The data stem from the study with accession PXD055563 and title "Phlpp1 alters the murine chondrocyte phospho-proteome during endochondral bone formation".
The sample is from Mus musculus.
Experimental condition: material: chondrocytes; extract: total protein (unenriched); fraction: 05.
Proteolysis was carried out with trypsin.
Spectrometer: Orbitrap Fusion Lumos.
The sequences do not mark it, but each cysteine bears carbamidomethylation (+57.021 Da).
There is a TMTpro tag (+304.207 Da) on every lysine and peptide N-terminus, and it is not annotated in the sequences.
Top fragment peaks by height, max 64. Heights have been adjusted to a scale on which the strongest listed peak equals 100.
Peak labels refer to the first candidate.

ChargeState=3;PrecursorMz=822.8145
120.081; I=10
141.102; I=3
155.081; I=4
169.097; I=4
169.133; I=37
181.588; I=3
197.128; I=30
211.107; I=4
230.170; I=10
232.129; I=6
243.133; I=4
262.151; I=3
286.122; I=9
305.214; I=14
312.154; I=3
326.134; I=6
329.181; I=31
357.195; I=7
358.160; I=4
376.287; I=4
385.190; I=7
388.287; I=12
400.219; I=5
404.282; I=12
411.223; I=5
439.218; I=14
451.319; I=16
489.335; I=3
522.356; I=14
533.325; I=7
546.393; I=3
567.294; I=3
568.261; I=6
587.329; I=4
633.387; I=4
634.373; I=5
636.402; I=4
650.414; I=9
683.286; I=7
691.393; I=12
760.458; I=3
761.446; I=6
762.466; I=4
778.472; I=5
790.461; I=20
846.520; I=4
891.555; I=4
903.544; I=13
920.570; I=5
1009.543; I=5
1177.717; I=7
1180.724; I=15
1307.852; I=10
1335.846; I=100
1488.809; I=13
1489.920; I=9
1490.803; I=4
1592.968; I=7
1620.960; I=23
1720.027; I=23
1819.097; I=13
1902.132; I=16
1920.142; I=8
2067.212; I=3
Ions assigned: b7 at 1335.846 | internal PV-CO at 169.133 | y3 at 329.181 | internal PV at 197.128 | b10 at 1620.960 | b11 at 1720.027 | b5 at 790.461 | b13-H2O at 1902.132 | tag ion at 305.214 | b6 at 903.544 | b12 at 1819.097 | b4 at 691.393 | b1 at 404.282 | imm F at 120.081 | a7 at 1307.852 | b9 at 1489.920 | internal PGM at 286.122 | b13 at 1920.142 | b2 at 533.325 | internal PGMV at 385.190 | a10 at 1592.968 | y2 at 232.129 | b3 at 634.373 | y4 at 400.219 | internal PG at 155.081 | a5 at 762.466 | internal AP at 169.097 | a1 at 376.287 | y3-NH3 at 312.154 | b14 at 2067.212 | internal LK at 546.393 | internal AP-CO at 141.102
Possible identities:
1) VETGVLKPGMVVTFAPVN - confident
Elemental formula: C101[13C]14H190N22[15N]4O30S; Calculated mass: 2465.4213 Da; Bond coverage: 15 of 17; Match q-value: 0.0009; Protein: Elongation factor 1-alpha 1 (Eef1a1, P10126); Position in protein: 267-284; Organism: Mus musculus; Neutral mass: 2465.422 Da; Cleavage: one end was not made by the enzyme; Residues whose order the peaks leave open: P8-G9, V17-N18